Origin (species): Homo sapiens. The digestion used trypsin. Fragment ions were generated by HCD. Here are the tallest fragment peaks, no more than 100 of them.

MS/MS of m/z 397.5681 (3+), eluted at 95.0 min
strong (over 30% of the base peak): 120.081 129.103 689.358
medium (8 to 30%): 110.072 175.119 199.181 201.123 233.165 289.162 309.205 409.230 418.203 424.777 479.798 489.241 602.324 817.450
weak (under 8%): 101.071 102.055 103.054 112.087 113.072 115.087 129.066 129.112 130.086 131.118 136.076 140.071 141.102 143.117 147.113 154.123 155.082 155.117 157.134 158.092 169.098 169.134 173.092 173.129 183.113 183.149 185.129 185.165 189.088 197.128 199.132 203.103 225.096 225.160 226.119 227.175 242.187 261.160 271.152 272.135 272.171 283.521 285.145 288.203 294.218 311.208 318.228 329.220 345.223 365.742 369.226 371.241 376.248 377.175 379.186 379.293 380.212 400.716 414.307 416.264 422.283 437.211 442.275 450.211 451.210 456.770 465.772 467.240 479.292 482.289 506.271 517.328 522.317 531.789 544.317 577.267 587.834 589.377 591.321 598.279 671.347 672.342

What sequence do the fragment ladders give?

The precursor ion at m/z 397.5681 carries charge 3+, so its neutral mass is 1189.682 Da.

y ladder from the C-terminus, baseline water + proton = 19.018:
y1 175.119: +156.101 = R
y2 289.162: +114.043 = N
y3 418.203: +129.041 = E
y4 489.241: +71.038 = A
y5 602.324: +113.083 = L/I
y6 689.358: +87.034 = S
y7 817.450: +128.092 = K
Last y ion to whole peptide (MH+): 373.24 = a gap of unknown composition

From a start of one proton (1.007), the b ions read from the N-terminal end:
b2 261.160: +260.153 = a gap that may be F + L/I (this step gives no order)
b? 589.377: +328.217 = a gap of unknown composition

Between the cleavages of b 261.160 and y 817.450, by the precursor mass: 113.09 = L/I

That gives (260.153 Da)LKSLAENR; these steps do not settle the rest. L = Leu or Ile.

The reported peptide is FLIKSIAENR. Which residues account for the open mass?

FL accounts for the 260.153 gap (calc. 260.152).
Its calculated mass is 1189.682 Da, and the precursor gives 1189.682.

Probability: 0.99
Marked peaks: 120.081 [immonium F]; 689.358 [y(6)]; 175.119 [y(1)]; 233.165 [a(2)]; 489.241 [y(4)]; 289.162 [y(2)]; 409.230 [y(7)²⁺]; 418.203 [y(3)]; 817.450 [y(7)]; 201.123 [int SI]; 199.181 [int LI-CO]; 602.324 [y(5)]; 242.187 [int IK]; 183.113 [int SI-H2O]; 261.160 [b(2)]; 112.087 [immonium R-NH3]; 102.055 [immonium E]; 465.772 [y(8)²⁺]; 157.134 [int IA-CO]; 158.092 [y(1)-NH3]; 671.347 [y(6)-H2O]; 272.135 [y(2)-NH3]; 173.129 [int SI-CO]; 456.770 [y(8)-H2O²⁺]; 400.716 [y(7)-NH3²⁺]; 129.112 [immonium R]; 522.317 [y(9)²⁺]; 329.220 [int IKS]; 589.377 [b(5)]; 227.175 [int LI]; 311.208 [int IKS-H2O]; 271.152 [y(2)-H2O]; 185.129 [int IA]